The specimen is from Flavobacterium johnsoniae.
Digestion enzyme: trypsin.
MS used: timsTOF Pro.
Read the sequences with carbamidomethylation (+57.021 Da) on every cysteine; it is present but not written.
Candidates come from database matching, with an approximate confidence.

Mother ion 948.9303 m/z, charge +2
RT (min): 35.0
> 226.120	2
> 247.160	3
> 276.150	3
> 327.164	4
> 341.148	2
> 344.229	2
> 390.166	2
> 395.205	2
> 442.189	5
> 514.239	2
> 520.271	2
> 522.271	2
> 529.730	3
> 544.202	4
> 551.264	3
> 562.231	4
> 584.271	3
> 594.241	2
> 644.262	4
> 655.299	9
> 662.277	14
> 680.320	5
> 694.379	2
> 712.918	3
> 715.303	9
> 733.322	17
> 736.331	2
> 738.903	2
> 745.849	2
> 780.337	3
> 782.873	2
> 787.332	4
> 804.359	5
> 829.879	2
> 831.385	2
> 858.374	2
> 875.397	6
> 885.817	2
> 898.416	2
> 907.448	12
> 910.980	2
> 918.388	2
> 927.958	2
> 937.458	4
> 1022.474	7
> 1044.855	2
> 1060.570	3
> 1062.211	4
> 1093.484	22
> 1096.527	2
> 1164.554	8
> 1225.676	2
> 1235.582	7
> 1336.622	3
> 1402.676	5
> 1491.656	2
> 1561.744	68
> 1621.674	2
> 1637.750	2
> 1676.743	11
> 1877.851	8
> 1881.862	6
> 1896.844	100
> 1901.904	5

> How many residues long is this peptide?
Its length is 18 residues.

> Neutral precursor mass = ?
Result 1895.846 Da; calc: (m/z − 1.00728) × 2.

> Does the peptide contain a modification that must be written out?
None to report.

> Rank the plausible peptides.
* GYDPQTAAADGGICIMEK: 99%

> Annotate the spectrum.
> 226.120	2 internal PQ
> 247.160	3 unknown
> 276.150	3 y2
> 327.164	4 unknown
> 341.148	2 internal DPQ
> 344.229	2 unknown
> 390.166	2 y3-NH3
> 395.205	2 unknown
> 442.189	5 unknown
> 514.239	2 unknown
> 520.271	2 y4
> 522.271	2 unknown
> 529.730	3 unknown
> 544.202	4 b5-NH3
> 551.264	3 unknown
> 562.231	4 unknown
> 584.271	3 unknown
> 594.241	2 unknown
> 644.262	4 b6-H2O
> 655.299	9 unknown
> 662.277	14 b6
> 680.320	5 y5
> 694.379	2 unknown
> 712.918	3 unknown
> 715.303	9 b7-H2O
> 733.322	17 b7
> 736.331	2 unknown
> 738.903	2 unknown
> 745.849	2 unknown
> 780.337	3 unknown
> 782.873	2 unknown
> 787.332	4 b8-NH3
> 804.359	5 b8
> 829.879	2 y16-H2O^2+
> 831.385	2 unknown
> 858.374	2 b9-NH3
> 875.397	6 b9
> 885.817	2 unknown
> 898.416	2 unknown
> 907.448	12 y8
> 910.980	2 unknown
> 918.388	2 unknown
> 927.958	2 unknown
> 937.458	4 unknown
> 1022.474	7 y9
> 1044.855	2 unknown
> 1060.570	3 unknown
> 1062.211	4 unknown
> 1093.484	22 y10
> 1096.527	2 unknown
> 1164.554	8 y11
> 1225.676	2 unknown
> 1235.582	7 y12
> 1336.622	3 y13
> 1402.676	5 unknown
> 1491.656	2 unknown
> 1561.744	68 y15
> 1621.674	2 b16
> 1637.750	2 unknown
> 1676.743	11 y16
> 1877.851	8 unknown
> 1881.862	6 unknown
> 1896.844	100 unknown
> 1901.904	5 unknown

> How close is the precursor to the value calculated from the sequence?
Theoretical m/z = 948.9270, thus error = +3.5 ppm.

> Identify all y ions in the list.
y2, y4, y5, y8, y9, y10, y11, y12, y13, y15 and y16.